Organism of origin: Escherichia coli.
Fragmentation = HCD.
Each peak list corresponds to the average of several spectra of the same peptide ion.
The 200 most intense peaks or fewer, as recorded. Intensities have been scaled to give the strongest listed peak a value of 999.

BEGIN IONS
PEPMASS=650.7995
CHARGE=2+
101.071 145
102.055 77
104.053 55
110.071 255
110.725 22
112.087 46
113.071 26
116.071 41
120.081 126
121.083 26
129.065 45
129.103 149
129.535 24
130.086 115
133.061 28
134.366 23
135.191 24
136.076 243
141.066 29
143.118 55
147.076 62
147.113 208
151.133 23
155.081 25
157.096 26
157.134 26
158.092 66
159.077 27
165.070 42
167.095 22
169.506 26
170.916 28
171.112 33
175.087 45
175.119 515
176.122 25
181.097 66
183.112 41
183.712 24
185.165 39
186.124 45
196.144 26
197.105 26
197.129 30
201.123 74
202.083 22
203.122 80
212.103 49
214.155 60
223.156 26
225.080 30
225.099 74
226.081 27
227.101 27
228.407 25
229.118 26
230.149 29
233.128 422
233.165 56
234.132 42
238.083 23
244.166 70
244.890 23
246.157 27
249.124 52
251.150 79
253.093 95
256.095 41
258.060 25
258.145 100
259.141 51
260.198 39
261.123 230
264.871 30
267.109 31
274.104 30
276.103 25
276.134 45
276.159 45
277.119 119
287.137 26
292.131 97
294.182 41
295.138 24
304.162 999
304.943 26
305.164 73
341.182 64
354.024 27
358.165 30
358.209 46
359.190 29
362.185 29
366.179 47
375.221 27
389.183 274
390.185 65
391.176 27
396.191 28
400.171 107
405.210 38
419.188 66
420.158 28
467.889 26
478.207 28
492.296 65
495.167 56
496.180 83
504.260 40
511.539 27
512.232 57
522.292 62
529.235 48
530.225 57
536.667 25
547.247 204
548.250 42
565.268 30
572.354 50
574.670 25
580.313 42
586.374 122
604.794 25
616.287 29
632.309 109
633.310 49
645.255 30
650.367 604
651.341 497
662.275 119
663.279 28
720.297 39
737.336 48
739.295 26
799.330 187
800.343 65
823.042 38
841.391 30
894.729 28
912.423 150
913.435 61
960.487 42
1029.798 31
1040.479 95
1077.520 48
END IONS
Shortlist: {"PYQLHDQN[Deamidated]ER": 0.99}
Modifications: deamidation on N8; Intensity explained: 49%; Backbone bonds with an ion: 8 of 9; From protein: Glucose-1-phosphatase (agp, P19926); Taxon: Escherichia coli; Order taken from the database: P1-Y2
Fragment matches: 304.162 (y2), 175.119 (y1), 233.128 (a2), 389.183 (b3), 110.071 (Imm-H), 136.076 (Imm-Y), 261.123 (b2), 547.247 (y4), 799.330 (y6), 912.423 (y7), 101.071 (Imm-Q), 662.275 (y5), 400.171 (y6 2+), 292.131 (int(YQ)), 253.093 (int(HD)), 1040.479 (y8), 496.180 (int(HDQN[Deamidated])), 251.150 (int(LH)), 102.055 (Imm-E), 225.099 (int(HD-CO)), 305.164 (y2 M+1), 158.092 (y1-NH3), 419.188 (y3), 390.185 (b3 M+1), 800.343 (y6 M+1), 913.435 (y7 M+1), 530.225 (y4-NH3), 512.232 (y8-NH3 2+), 529.235 (y4-H2O), 366.179 (int(LHD)), 112.087 (Imm-R-NH3), 234.132 (a2 M+1), 548.250 (y4 M+1), 405.210 (int(YQL)), 663.279 (y5 M+1), 223.156 (int(LH-CO)), 287.137 (y2-NH3), 176.122 (y1 M+1)